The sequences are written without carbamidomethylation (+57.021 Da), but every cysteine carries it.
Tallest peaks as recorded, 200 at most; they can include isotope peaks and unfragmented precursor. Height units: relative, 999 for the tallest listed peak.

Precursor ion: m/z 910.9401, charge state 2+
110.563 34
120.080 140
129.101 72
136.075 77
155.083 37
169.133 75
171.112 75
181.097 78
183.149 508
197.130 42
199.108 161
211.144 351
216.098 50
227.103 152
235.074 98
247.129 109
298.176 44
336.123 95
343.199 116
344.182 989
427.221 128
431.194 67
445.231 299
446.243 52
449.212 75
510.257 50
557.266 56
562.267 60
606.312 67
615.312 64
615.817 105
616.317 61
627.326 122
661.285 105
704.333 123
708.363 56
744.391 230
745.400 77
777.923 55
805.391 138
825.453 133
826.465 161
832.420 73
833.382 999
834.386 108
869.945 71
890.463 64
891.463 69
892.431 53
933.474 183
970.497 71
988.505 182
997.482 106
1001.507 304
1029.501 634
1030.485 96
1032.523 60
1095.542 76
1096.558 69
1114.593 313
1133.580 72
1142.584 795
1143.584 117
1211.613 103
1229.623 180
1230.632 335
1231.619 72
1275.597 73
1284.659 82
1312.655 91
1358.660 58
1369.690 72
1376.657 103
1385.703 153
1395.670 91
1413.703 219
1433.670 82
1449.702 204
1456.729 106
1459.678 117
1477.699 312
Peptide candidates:
- GIDRDFEPVLSM[Oxidation]TPLN[Deamidated] [high, 99%]
Modifications: oxidation on M12 and deamidation on N16
Error: -0.3 ppm
Intensity explained: 69%
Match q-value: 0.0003
Protein: Photosystem II CP43 reaction center protein (psbC, P06004)
Taxon: Pisum sativum
Precursor neutral mass: 1819.866 Da
Interpreted peaks: 833.382 is b7 | 344.182 is y3 | 1142.584 is b10 | 1029.501 is b9 | 183.149 is int PL-CO | 211.144 is int PL | 1114.593 is a10 | 1477.699 is b13 | 1001.507 is a9 | 445.231 is y4 | 1413.703 is b13-CH4SO | 1449.702 is a13 | 988.505 is y9 | 1229.623 is b11 | 199.108 is int TP | 227.103 is int EP | 120.080 is imm(F) | 427.221 is y4-H2O | 704.333 is b6 | 1143.584 is b10+i | 1459.678 is b13-H2O | 247.129 is y2 | 834.386 is b7+i | 661.285 is y6-H2O | 1376.657 is b12 | 1211.613 is b11-H2O | 235.074 is int SM[Oxidation] | 336.123 is int SM[Oxidation]T | 1312.655 is b12-CH4SO | 181.097 is int TP-H2O | 169.133 is int PV-CO | 171.112 is b2 | 970.497 is y9-H2O | 891.463 is y8 | 606.312 is b11-H2O(2+) | 615.312 is b11(2+) | 1358.660 is b12-H2O | 557.266 is b5 | 197.130 is int PV

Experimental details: Organism of origin: Lathyrus oleraceus. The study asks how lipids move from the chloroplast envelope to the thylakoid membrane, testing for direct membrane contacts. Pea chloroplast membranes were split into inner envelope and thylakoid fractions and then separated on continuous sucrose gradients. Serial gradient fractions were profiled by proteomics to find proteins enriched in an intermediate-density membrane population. Sample conditions: material: chloroplast membrane fraction; extract: sucrose gradient membrane fraction, in-gel tryptic digest. Proteins were proteolysed with trypsin. MS/MS acquired on Orbitrap Eclipse.